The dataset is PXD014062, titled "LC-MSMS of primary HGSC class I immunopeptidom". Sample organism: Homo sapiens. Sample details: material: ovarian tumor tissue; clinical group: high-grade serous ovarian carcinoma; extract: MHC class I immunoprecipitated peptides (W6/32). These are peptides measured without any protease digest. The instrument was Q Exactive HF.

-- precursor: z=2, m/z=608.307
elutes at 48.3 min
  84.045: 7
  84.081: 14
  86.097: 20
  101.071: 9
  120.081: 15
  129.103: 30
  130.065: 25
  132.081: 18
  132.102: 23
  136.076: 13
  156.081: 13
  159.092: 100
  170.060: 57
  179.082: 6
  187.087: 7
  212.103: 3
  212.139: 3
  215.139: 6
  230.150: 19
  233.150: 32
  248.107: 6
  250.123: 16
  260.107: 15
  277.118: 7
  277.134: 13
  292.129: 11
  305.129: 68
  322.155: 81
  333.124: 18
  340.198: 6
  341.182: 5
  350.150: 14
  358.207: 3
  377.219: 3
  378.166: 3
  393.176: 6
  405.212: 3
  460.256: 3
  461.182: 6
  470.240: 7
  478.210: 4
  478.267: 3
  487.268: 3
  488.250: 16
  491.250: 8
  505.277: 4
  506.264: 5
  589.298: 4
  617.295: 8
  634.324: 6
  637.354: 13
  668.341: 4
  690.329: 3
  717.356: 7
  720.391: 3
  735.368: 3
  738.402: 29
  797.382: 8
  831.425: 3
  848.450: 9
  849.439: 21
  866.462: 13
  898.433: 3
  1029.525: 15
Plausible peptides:
#1 WYQTKFETL: 99%
Mods: none
Elemental formula: C59H82N12O16
Explained intensity: 58%
Order not fixed by the main ion series: K5-E7
Annotation: 84.045: Imm-E-H2O, 84.081: Imm-K-NH3, 86.097: Imm-L/I, 101.071: Imm-Q, 120.081: Imm-F, 132.102: y1, 136.076: Imm-Y, 159.092: Imm-W, 212.139: internal TK-H2O, 215.139: y2-H2O, 230.150: internal TK, 233.150: y2, 277.118: internal FE, 292.129: internal YQ, 322.155: a2, 340.198: internal QTK-H2O, 350.150: b2, 358.207: internal QTK, 377.219: internal TKF, 378.166: internal FET, 393.176: internal YQT, 405.212: internal KFE, 461.182: b3-NH3, 478.210: b3, 491.250: y4-H2O, 505.277: internal QTKF, 506.264: y8-H2O^2+, 637.354: y5, 690.329: b5-NH3, 720.391: y6-H2O, 738.402: y6, 848.450: y7-H2O, 849.439: y7-NH3, 866.462: y7, 1029.525: y8